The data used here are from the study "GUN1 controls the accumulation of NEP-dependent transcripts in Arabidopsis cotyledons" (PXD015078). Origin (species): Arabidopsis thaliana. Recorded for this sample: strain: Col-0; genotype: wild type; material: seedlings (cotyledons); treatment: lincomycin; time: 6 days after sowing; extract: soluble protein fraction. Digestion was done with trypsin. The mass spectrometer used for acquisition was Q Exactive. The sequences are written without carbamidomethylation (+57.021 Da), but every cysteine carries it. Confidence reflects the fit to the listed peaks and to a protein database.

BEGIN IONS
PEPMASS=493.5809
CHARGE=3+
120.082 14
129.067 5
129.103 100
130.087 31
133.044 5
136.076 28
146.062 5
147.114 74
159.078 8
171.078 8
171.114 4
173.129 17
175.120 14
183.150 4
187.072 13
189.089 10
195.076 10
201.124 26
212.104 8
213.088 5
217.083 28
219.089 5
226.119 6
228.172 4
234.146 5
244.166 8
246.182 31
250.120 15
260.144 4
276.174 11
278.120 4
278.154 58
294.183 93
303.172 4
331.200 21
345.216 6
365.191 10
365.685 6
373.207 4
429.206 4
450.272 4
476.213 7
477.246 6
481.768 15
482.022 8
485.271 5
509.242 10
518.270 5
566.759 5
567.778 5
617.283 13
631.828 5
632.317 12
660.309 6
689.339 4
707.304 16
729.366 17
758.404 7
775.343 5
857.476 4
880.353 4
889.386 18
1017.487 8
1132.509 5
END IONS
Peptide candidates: {"TDKNDRPYQDVK": "probable, 90%"}
Calculated mass: 1477.7161 Da | Precursor error: +3.2 ppm | Share of listed intensity explained: 37% | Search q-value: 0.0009 | Measured neutral mass: 1477.721 Da | Residues whose order the peaks leave open: N4-D10
Peak identities: y1-H2O (129.103) | y1-NH3 (130.087) | imm. Y (136.076) | y1 (147.114) | a2 (189.089) | b2 (217.083) | y2-H2O (228.172) | y2 (246.182) | y9 2+ (567.778) | b10 2+ (617.283) | y10 2+ (631.828) | y11 2+ (689.339)